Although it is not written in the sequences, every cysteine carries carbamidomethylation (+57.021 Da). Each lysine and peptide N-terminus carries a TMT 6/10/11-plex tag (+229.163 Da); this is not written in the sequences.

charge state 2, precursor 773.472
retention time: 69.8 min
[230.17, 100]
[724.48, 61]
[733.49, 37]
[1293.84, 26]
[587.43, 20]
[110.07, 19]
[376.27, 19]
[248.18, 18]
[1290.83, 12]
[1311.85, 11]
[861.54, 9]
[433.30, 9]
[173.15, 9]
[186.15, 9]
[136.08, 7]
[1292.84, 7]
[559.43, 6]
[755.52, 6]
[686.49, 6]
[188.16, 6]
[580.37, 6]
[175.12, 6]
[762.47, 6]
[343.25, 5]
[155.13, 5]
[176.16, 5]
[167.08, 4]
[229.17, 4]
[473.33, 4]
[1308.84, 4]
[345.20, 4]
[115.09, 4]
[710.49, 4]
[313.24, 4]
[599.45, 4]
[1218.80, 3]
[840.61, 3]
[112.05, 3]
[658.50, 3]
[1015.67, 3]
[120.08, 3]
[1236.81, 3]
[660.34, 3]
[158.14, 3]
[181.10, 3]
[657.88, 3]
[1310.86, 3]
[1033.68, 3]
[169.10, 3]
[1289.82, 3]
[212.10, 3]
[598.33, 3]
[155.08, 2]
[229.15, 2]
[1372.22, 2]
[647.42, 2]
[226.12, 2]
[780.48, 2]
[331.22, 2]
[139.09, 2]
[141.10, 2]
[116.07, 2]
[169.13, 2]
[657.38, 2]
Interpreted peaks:
| m/z | ion |
|---|---|
| 376.27 | y1 |
| 433.30 | y2 |
| 580.37 | y3 |
| 587.43 | b1 |
| 686.49 | b2 |
| 762.47 | y5-98 |
| 861.54 | y6-98 |
| 755.52 | b3-98 |
| 1015.67 | b5-98 |
| 559.43 | a1 |
| 658.50 | a2 |
| 724.48 | precursor-98(2+) |
| 120.08 | immonium F |
| 230.17 | cleaved tag |
ID: KVS(+79.97)LFGK (confidence 99%)
Modified residues: phosphorylation on S3
Calculated mass: 1544.9300 Da
Matched intensity: 47%
Backbone bonds with an ion: 5 of 6
From protein: Kinetochore protein NDC80 homolog (NDC80, O14777)
Protein positions: 53-59
Observed mass: 1544.929 Da
Stretches of unproven order: S3-L4

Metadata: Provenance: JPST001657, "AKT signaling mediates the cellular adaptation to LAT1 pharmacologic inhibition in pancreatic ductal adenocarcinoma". Sampled organism(s): Homo sapiens. Peptides were produced with trypsin as the protease. Acquisition was done on Q Exactive.